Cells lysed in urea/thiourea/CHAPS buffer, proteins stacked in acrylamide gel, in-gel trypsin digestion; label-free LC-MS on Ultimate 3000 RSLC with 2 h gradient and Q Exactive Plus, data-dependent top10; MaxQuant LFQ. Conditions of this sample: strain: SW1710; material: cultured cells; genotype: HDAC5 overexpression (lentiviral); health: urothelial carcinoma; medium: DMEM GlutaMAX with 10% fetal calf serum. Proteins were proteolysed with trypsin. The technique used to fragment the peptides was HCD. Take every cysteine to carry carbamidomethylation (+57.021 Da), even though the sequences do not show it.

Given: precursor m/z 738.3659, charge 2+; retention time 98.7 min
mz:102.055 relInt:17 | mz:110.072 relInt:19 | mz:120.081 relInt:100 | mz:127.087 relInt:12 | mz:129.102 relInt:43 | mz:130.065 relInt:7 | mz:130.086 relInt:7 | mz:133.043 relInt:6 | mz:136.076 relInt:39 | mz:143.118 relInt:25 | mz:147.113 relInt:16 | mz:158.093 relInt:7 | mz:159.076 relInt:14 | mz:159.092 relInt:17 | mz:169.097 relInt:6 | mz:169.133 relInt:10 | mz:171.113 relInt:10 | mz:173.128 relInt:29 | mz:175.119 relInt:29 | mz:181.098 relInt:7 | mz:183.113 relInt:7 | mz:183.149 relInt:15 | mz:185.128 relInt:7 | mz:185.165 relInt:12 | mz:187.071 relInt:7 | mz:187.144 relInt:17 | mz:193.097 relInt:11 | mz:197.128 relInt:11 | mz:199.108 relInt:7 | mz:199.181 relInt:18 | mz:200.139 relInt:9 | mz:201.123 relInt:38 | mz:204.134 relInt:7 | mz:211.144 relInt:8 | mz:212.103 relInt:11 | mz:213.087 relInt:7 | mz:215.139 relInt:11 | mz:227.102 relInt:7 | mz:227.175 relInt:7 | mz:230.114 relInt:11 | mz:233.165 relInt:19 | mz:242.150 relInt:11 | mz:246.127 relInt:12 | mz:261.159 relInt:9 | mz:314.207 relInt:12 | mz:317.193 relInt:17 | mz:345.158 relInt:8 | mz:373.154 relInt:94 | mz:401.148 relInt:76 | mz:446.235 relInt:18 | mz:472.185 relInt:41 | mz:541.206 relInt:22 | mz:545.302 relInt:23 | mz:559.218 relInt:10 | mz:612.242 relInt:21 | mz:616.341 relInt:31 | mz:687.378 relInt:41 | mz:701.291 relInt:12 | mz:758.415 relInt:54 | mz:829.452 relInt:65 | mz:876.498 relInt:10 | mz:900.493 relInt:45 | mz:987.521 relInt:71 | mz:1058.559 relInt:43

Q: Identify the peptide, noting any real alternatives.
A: CSGIASAAAAAVEAAR (almost certain, 99%)

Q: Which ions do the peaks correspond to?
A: 102.055 (E immonium); 133.043 (a1); 158.093 (y1-NH3); 175.119 (y1); 212.103 (int ASA-H2O); 230.114 (int ASA); 242.150 (int GIA); 317.193 (y3); 446.235 (y4); 545.302 (y5); 616.341 (y6); 687.378 (y7); 758.415 (y8); 829.452 (y9); 900.493 (y10); 987.521 (y11); 1058.559 (y12)

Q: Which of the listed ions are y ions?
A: y1, y3, y4, y5, y6, y7, y8, y9, y10, y11 and y12.

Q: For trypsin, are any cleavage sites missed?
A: Count: 0.

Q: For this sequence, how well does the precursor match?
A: The expected m/z is 738.3672, making the error -1.7 ppm.